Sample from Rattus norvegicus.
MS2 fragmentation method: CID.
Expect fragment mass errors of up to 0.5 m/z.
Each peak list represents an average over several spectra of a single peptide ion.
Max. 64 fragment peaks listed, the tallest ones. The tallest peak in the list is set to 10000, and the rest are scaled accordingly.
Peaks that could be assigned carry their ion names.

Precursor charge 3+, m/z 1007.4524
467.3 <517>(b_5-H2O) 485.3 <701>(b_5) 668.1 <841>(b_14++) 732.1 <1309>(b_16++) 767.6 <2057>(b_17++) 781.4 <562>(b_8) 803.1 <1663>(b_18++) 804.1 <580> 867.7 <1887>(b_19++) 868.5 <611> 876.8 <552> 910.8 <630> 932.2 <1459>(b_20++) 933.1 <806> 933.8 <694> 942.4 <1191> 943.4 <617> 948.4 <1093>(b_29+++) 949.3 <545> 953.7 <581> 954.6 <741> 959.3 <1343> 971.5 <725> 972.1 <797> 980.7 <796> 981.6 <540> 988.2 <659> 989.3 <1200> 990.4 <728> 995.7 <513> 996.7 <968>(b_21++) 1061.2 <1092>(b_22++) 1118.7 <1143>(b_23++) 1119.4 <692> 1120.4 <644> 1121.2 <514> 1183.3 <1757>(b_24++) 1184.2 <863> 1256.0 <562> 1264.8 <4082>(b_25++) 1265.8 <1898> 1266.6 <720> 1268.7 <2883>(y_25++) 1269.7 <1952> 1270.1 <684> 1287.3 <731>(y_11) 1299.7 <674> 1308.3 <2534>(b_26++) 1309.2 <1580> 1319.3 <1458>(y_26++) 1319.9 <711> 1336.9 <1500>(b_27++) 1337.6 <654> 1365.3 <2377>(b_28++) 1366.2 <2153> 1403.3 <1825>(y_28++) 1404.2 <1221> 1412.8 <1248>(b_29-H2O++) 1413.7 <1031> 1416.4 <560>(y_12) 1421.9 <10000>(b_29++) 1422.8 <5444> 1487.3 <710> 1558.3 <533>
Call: KSPATPQAKPEGAAGAAAEEEEDEYSGGLC[Carbamidomethyl] (secure, 99%)
Calculated monoisotopic mass: 3019.3353 Da | Matched intensity: 55% | Residues the ladder does not order: K1-S2, P3-A4, P6-A8, K9-A14, G15-A16